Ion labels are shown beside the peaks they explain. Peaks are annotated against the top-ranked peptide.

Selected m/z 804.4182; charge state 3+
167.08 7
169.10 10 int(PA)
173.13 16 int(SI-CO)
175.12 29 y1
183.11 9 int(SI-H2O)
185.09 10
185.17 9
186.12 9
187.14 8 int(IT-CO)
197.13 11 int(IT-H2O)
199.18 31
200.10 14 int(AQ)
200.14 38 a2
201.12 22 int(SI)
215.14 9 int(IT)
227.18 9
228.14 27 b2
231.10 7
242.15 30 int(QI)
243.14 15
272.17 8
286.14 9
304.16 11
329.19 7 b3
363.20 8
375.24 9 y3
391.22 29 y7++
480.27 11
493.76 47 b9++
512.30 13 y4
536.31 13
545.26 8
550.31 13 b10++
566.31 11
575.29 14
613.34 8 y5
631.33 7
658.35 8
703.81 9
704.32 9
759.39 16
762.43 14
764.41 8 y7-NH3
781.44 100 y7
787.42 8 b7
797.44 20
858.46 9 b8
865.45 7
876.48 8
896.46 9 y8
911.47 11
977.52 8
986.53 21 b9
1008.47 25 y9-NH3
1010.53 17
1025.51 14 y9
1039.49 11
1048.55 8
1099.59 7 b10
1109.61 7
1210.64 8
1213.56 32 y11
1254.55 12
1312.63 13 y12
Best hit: NITIHHAAQIVGMEDPATHSIR, 0.99
Molecular formula: C103H167N33O32S
Theoretical neutral mass: 2410.2176 Da
Precursor mass error: +6.3 ppm
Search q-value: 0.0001
Source protein: Phosphate acyltransferase (plsX, Q1PYH2)
Measured neutral mass: 2410.233 Da

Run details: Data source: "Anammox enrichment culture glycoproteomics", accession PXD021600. Species in the dataset: Candidatus Kuenenia stuttgartensis and Candidatus Brocadia sapporoensis. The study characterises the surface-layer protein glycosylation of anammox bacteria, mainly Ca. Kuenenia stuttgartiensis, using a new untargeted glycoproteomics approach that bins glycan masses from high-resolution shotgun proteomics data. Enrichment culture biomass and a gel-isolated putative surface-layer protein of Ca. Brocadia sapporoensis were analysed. The sample: material: enrichment culture biomass. Proteins were subjected to digestion with trypsin. Fragmentation: HCD; instrument: Q Exactive.